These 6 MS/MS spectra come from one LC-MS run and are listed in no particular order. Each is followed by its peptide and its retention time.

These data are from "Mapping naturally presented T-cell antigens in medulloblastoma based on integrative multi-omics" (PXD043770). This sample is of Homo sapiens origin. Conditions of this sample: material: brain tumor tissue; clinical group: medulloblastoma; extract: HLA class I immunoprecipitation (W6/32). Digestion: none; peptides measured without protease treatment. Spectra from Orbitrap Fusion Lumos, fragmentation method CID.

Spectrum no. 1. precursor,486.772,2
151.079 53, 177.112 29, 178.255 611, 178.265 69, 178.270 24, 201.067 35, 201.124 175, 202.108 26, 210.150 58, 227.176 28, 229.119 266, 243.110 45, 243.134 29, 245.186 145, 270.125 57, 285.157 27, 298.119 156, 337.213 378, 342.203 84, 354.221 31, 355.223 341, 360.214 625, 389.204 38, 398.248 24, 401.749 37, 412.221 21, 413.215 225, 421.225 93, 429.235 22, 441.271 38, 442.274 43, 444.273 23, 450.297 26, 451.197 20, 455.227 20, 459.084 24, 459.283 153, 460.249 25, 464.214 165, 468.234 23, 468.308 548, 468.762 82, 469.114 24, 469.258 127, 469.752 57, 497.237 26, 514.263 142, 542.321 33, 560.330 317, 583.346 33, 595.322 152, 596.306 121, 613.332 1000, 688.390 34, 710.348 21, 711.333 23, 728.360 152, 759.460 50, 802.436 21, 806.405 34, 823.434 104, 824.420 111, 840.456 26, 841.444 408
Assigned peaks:
ion	m/z
y2	245.186
y3	360.214
y4	459.283
y5	560.330
y6	688.390
y7	802.436
b3	285.157
b4	413.215
b5	514.263
b6	613.332
b7	728.360
b8	841.444
y2-H2O	227.176
y3-H2O	342.203
y4-H2O	441.271
y5-H2O	542.321
b5-NH3	497.237
b6-H2O	595.322
b6-NH3	596.306
b7-H2O	710.348
b7-NH3	711.333
b8-H2O	823.434
b8-NH3	824.420
internal TV	201.124
internal DL	229.119
internal NQ	243.110
internal TVDL	429.235
Match: GLNQTVDLL, 0.99
tR = 68.0 min

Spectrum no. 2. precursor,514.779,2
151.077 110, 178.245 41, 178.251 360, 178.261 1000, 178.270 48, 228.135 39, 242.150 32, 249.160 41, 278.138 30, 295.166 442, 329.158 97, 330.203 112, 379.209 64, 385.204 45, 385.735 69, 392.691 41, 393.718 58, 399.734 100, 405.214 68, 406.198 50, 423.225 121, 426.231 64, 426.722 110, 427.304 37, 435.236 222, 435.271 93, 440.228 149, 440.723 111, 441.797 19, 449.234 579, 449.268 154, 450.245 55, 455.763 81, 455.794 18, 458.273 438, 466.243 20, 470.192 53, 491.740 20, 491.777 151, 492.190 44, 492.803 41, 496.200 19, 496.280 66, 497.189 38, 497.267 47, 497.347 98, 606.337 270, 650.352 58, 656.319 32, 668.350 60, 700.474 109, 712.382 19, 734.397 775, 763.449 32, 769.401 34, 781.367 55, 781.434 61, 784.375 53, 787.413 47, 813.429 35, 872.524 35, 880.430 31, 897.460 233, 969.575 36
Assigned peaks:
ion	m/z
y2	295.166
y3	423.225
y6	650.352
y7	787.413
b2	242.150
b3	379.209
b4	450.245
b6	606.337
b7	734.397
b8	897.460
b8^2	449.234
y3-H2O	405.214
y3-NH3	406.198
b8-NH3	880.430
b8-H2O^2	440.228
b8-NH3^2	440.723
internal AGV	228.135
Match: IQHAGVQYI, 0.99
tR = 39.9 min

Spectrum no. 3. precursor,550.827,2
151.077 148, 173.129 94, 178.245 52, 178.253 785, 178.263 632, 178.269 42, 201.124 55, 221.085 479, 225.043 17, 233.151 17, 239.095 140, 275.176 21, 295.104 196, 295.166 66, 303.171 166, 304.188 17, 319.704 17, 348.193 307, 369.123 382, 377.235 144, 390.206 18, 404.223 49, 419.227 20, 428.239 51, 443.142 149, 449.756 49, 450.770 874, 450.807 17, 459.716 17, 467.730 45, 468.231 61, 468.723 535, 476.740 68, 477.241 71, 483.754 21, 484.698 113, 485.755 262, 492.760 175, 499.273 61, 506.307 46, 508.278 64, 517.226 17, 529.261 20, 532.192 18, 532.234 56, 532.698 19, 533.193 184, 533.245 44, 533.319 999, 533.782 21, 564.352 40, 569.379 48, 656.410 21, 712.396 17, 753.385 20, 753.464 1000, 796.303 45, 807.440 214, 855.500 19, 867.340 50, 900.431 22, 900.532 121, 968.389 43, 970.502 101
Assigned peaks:
ion	m/z
y5	569.379
y6	656.410
y7	753.464
y7^2	377.235
y8	900.532
y8^2	450.770
b2	201.124
b3	348.193
b8	855.500
b9^2	506.307
y6-H2O^2	319.704
a2	173.129
Match: SLFPSPILRA, 0.99
tR = 68.9 min

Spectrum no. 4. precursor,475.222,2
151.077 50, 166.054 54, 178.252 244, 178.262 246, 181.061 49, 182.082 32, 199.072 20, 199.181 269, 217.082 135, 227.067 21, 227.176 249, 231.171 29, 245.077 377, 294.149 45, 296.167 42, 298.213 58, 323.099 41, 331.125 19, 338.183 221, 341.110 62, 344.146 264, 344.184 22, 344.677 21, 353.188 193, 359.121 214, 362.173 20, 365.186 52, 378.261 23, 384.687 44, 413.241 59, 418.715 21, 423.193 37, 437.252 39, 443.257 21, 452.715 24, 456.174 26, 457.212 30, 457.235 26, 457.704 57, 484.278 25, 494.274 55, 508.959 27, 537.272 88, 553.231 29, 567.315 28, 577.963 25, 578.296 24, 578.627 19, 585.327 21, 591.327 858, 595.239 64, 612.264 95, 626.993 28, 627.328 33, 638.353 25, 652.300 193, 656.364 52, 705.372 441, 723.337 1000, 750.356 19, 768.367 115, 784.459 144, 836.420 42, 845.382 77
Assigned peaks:
ion	m/z
y1	182.082
y2	338.183
y3	437.252
y4	494.274
y5	591.327
y5^2	296.167
y6	705.372
y6^2	353.188
b2	245.077
b3	359.121
b4	456.174
b6	612.264
b7	768.367
b7^2	384.687
y6-NH3^2	344.677
b2-H2O	227.067
b3-H2O	341.110
b6-NH3	595.239
b7-H2O	750.356
a2	217.082
a3	331.125
Match: DENPGVRY, 0.99
Likely also present: ILADATAKM(+15.99) (2+), giving y1 166.054, b2 227.176, y2 294.149, b3 298.213, y3 365.186, b4 413.241, b5 484.278, y5 537.272, b6 585.327, y6 652.300, b7 656.364, y7 723.337, b8 784.459, y8 836.420
tR = 30.4 min

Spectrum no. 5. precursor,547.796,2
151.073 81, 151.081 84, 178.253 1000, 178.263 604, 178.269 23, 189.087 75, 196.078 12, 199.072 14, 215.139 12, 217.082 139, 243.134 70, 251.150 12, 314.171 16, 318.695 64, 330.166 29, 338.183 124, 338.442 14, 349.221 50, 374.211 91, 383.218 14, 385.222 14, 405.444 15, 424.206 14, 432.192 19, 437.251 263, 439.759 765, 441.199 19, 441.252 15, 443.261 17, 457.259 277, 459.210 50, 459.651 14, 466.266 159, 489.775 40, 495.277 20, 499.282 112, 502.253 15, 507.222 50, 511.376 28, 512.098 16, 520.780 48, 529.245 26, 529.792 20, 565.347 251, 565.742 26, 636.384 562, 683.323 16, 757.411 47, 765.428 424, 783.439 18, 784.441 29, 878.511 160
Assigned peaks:
ion	m/z
y2	338.183
y3	437.251
y4	565.347
y5	636.384
y5^2	318.695
y6	765.428
y6^2	383.218
y7	878.511
y7^2	439.759
b2	217.082
b3	330.166
b4	459.210
b7	757.411
b8^2	457.259
y6-H2O^2	374.211
y8-H2O^2	495.277
b2-H2O	199.072
b4-H2O	441.199
a2	189.087
internal EI-CO	215.139
internal EI	243.134
internal IEA	314.171
Match: SEIEAKVRY, 0.99
tR = 31.2 min

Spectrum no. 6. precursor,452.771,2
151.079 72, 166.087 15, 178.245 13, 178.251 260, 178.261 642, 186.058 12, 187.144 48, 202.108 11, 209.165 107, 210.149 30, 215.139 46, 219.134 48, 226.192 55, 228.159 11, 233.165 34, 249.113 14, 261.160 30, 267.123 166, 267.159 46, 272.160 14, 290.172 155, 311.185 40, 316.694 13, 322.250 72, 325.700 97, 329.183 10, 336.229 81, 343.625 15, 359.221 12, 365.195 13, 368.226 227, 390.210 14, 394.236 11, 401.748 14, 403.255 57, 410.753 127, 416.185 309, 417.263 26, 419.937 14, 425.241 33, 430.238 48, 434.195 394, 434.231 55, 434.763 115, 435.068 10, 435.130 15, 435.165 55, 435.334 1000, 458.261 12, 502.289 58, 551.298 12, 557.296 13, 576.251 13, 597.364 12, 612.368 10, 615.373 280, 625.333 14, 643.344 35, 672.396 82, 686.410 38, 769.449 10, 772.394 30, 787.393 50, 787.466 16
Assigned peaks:
ion	m/z
y2	219.134
y3	290.172
y4	403.255
b2	215.139
b5	502.289
b6	615.373
b7	686.410
y3-H2O	272.160
y7-H2O	672.396
b6-H2O	597.364
b8-H2O	769.449
a2	187.144
Match: TLSTVIATV, 0.98
tR = 64.0 min